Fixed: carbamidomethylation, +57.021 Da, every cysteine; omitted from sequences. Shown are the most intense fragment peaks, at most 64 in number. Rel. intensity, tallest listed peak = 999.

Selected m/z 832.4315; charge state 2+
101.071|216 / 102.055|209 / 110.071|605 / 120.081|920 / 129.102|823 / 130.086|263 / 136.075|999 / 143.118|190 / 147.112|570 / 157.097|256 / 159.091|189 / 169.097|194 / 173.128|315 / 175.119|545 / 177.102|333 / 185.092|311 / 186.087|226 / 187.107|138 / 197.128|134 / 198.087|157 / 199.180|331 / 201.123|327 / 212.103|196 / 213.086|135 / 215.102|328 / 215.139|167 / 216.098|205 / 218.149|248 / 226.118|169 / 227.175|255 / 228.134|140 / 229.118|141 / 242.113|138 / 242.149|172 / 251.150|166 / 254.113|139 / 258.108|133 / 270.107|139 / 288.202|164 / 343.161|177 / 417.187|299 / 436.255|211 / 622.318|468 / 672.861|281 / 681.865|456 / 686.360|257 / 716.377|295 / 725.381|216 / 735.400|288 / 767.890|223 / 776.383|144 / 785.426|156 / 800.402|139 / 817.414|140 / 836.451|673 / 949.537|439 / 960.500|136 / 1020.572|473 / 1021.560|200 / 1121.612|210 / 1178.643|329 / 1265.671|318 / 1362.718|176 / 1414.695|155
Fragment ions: 120.081 [immonium F] | 129.102 [y1-H2O] | 836.451 [y8] | 147.112 [y1] | 1020.572 [y10] | 622.318 [y6] | 681.865 [y14(2+)] | 949.537 [y9] | 1178.643 [y12] | 215.102 [b2] | 201.123 [y2-NH3] | 1265.671 [y13] | 185.092 [internal-SP] | 716.377 [y15-H2O(2+)] | 735.400 [y7] | 672.861 [y14-H2O(2+)] | 130.086 [y1-NH3] | 157.097 [internal-SP-CO] | 218.149 [y2] | 725.381 [y15(2+)] | 436.255 [y4] | 1121.612 [y11] | 102.055 [immonium E] | 343.161 [internal-PSGT] | 1362.718 [y14] | 215.139 [internal-LT] | 187.107 [a2] | 242.113 [internal-PSG] | 197.128 [internal-LT-H2O]
Match: VDSPSGTALTLGEFAAK (99%)
Mods: none; Intensity explained: 54%; Bond coverage: 13 of 16; Residues the ladder does not order: V1-D2, G12-E13, F14-A15

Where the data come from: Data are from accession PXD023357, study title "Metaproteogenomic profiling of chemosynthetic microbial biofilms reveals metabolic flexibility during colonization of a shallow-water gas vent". Sample details: organism: microbial mat metagenome (Epsilon- and Gammaproteobacteria); material: filamentous microbial biofilm; setting: shallow-water marine gas vent, about 3 m depth; extract: total protein, Laemmli buffer and urea, in-gel trypsin digest; method: label-free nanoLC-MS/MS, C18, Q Exactive HF, data-dependent acquisition. The peptides come from proteins digested with trypsin.